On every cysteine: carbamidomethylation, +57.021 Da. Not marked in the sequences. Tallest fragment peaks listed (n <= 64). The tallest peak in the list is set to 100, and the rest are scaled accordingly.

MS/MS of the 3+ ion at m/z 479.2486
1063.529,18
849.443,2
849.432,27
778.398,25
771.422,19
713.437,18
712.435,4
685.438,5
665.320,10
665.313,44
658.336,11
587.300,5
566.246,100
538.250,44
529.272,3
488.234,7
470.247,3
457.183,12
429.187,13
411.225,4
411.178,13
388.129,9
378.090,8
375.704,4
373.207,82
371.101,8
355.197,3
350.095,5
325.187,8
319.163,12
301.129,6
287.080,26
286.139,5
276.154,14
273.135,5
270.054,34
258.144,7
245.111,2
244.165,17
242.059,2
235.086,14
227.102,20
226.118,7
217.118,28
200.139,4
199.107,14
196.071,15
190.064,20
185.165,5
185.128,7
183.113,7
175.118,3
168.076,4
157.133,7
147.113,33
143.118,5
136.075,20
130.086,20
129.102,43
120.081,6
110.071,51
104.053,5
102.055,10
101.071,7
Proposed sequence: HYQHVLAVDPEK
Confidence in the match: 0.99
Modifications: none
Elemental formula: C65H98N18O19
Calculated mass: 1434.7256 Da
Cleavages seen: 10 of 11
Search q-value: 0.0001
Organism: Homo sapiens
Observed mass: 1434.724 Da
Annotation: b4 (566.246); y3 (373.207); imm. H (110.071); a4 (538.250); b5 (665.313); y1-H2O (129.102); y1 (147.113); b7 (849.432); b6 (778.398); y1-NH3 (130.086); int. PE (227.102); imm. Y (136.075); y7 (771.422); b9 (1063.529); int. PE-CO (199.107); y2 (276.154); b3-H2O (411.178); b3 (429.187); y6 (658.336); imm. E (102.055); int. LA-CO (157.133); imm. Q (101.071); y2-H2O (258.144); int. LA (185.128); y4 (488.234); b2 (301.129); y5 (587.300); a2 (273.135); int. AVD (286.139); y3-H2O (355.197)

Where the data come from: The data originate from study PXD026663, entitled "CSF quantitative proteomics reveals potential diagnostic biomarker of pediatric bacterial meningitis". Sample: Homo sapiens. Sample details: material: cerebrospinal fluid. Digestion of the proteins employed trypsin. Mass spectrometer: Q Exactive. Note that fragments of known charge are reported as if singly charged.